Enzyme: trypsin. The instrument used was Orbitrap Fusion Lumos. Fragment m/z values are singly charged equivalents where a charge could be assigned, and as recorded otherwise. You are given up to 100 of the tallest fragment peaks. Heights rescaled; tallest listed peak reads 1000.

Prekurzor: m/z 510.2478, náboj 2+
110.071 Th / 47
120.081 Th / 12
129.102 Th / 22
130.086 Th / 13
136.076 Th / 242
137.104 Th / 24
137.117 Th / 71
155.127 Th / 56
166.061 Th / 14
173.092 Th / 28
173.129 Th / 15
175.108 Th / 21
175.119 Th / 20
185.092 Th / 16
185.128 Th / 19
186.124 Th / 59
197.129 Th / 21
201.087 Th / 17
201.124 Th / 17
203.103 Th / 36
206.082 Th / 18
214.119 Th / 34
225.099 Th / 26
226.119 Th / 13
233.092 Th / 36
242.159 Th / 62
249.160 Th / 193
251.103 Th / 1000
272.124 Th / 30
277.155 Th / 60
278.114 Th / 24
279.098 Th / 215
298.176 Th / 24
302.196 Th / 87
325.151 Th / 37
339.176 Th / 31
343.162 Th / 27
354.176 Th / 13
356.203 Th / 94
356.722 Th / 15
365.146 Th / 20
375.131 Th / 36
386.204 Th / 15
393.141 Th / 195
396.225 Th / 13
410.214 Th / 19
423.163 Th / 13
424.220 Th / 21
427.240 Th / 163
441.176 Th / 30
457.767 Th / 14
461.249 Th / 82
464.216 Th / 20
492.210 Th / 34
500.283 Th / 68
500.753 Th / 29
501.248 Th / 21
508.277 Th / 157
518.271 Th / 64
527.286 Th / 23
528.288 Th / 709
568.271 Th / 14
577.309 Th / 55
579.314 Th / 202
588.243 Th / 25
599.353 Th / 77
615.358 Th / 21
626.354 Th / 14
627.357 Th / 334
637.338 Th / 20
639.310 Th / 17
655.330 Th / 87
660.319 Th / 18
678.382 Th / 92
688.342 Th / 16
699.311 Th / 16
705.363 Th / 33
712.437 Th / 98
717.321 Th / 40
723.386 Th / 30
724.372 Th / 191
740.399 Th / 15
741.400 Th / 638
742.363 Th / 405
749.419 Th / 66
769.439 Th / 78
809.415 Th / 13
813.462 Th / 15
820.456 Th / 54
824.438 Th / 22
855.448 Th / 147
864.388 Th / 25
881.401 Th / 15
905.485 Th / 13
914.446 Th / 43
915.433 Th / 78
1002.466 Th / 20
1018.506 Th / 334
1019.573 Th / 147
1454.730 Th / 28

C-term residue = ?
Lysine, symbol K.

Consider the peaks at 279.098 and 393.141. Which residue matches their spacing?
The gap comes to 114.043. The residue that fits is asparagine (N), residue mass 114.043.

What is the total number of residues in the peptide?
The peptide has 9 residues.

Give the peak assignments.
m/z 136.076: immonium Y
m/z 137.117: y1-H2O
m/z 155.127: y1
m/z 173.092: internal-TA
m/z 173.129: internal-VT-CO
m/z 186.124: internal-NV-CO
m/z 201.124: internal-VT
m/z 214.119: internal-NV
m/z 242.159: y2
m/z 251.103: a2
m/z 278.114: internal-YN
m/z 279.098: b2
m/z 339.176: y3-NH3
m/z 356.203: y3
m/z 365.146: a3
m/z 375.131: b3-H2O
m/z 386.204: internal-NVTA
m/z 393.141: b3
m/z 410.214: y4-NH3
m/z 427.240: y4
m/z 464.216: a4
m/z 492.210: b4
m/z 501.248: precursor-H2O^2+
m/z 528.288: y5
m/z 627.357: y6
m/z 723.386: y7-H2O
m/z 724.372: y7-NH3
m/z 741.400: y7

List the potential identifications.
DYNVTANSK(+8.01), probability 0.99

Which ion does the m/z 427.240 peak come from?
That's y4 at m/z 427.240, in other words the last 4 residues (ANSK), charge 1+.

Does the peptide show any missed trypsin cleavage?
Missed sites: 0.

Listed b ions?
b2, b3 and b4.